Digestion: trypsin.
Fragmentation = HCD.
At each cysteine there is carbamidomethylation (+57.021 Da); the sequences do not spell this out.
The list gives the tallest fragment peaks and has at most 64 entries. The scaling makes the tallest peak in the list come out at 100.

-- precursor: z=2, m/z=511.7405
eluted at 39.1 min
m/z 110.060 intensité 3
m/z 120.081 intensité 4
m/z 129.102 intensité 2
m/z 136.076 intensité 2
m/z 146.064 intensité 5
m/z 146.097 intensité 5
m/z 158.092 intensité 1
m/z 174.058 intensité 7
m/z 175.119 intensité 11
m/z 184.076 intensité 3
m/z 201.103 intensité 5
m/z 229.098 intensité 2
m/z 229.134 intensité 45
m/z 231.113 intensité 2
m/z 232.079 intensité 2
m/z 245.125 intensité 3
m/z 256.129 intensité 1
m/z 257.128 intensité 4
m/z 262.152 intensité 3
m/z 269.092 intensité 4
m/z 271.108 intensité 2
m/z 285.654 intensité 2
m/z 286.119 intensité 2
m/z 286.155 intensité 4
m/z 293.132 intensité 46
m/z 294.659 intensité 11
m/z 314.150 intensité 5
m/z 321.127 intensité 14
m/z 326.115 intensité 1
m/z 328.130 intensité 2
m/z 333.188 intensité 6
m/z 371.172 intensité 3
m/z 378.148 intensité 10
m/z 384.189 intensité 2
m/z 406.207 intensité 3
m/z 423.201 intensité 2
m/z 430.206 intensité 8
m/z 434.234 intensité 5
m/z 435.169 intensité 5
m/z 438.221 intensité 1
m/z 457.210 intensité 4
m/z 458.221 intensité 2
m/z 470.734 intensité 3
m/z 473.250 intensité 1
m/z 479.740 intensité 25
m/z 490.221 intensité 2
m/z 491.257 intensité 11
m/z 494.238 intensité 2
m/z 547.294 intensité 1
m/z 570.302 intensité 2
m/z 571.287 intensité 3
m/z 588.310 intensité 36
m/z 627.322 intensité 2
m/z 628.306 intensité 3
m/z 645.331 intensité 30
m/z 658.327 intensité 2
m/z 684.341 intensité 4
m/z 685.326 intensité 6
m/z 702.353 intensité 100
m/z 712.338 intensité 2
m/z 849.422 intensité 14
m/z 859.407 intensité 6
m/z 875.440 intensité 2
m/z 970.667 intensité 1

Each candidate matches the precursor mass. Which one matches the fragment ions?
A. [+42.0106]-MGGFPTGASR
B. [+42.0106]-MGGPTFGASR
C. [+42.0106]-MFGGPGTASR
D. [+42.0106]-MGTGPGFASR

Option: C; peptide: [+42.0106]-MFGGPGTASR.

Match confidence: secure
Explained peaks: 120.081 imm. F; 146.064 a1; 158.092 y1-17; 174.058 b1; 175.119 y1; 245.125 y2-17; 256.129 int. PGT; 262.152 y2; 285.654 y6-18^2; 293.132 a2; 294.659 y6^2; 321.127 b2; 333.188 y3; 378.148 b3; 434.234 y4; 435.169 b4; 473.250 y5-18; 491.257 y5; 570.302 y6-18; 571.287 y6-17; 588.310 y6; 627.322 y7-18; 628.306 y7-17; 645.331 y7; 684.341 y8-18; 685.326 y8-17; 702.353 y8; 849.422 y9